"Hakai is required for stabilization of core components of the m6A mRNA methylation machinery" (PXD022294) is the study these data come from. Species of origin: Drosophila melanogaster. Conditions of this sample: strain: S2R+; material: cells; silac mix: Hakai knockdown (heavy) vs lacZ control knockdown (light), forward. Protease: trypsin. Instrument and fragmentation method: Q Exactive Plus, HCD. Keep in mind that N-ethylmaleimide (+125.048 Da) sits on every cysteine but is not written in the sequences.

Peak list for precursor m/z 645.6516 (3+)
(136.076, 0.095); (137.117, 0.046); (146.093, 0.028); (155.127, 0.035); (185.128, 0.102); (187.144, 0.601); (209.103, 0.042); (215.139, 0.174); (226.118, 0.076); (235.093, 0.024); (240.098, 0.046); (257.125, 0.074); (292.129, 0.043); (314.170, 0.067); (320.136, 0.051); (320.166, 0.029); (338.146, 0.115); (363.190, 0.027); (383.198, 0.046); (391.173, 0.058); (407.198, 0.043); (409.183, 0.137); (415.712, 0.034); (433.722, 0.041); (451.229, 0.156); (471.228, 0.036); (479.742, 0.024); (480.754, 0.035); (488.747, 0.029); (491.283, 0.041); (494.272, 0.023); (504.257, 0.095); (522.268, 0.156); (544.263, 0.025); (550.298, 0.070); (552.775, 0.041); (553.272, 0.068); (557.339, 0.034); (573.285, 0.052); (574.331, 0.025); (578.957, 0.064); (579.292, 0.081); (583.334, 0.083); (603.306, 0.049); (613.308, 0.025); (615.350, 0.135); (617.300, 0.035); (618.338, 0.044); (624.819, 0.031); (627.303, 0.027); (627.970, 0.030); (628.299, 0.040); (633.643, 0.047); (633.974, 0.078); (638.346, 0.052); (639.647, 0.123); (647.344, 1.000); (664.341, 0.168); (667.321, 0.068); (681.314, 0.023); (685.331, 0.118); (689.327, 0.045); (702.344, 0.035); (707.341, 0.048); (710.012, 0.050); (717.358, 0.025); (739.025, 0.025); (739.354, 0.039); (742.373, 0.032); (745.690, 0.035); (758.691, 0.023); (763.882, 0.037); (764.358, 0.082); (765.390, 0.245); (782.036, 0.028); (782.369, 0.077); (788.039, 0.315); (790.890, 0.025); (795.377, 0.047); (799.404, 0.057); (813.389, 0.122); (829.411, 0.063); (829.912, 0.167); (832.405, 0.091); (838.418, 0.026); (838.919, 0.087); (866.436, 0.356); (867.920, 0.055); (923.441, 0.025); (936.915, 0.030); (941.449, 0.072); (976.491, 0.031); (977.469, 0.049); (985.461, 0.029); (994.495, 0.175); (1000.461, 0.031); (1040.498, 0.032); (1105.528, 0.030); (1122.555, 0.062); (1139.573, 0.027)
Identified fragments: 185.128 is y1, 314.170 is y2, 451.229 is y3, 226.118 is y3(2+), 550.298 is y4, 664.341 is y5, 765.390 is y6, 383.198 is y6(2+), 866.436 is y7, 433.722 is y7(2+), 994.495 is y8, 1122.555 is y9, 707.341 is y11(2+), 763.882 is y12(2+), 799.404 is y13(2+), 578.957 is y14(3+), 338.146 is b3, 409.183 is b4, 522.268 is b5, 685.331 is b6, 813.389 is b7, 407.198 is b7(2+), 941.449 is b8, 471.228 is b8(2+), 976.491 is y8-H2O, 977.469 is y8-NH3, 488.747 is y8-H2O(2+), 1105.528 is y9-NH3, 552.775 is y9-H2O(2+), 553.272 is y9-NH3(2+), 617.300 is y10-NH3(2+), 790.890 is y13-NH3(2+), 320.136 is b3-H2O, 391.173 is b4-H2O, 504.257 is b5-H2O, 667.321 is b6-H2O, 795.377 is b7-H2O, 923.441 is b8-H2O, 627.303 is b11-H2O(2+), 494.272 is a5, 639.647 is parent-H2O(3+), 209.103 is internal-AH, 257.125 is internal-QQ, 292.129 is internal-YQ, 136.076 is imm Y, 579.292 is y14(3+) M+1
Leading candidate: EAHAIYQQQTTNVHER[+10.0083]
ID confidence: 0.99
Not ruled out: none found
Modified residues: a heavy SILAC label on R16 | Theoretical neutral mass: 1933.9270 Da | Bonds covered: 14 of 15 | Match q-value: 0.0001 | Source protein: Limpet, isoform P (Lmpt, M9PFX9) | Location: 67-82 | Protein's organism: Drosophila melanogaster | Neutral mass: 1933.933 Da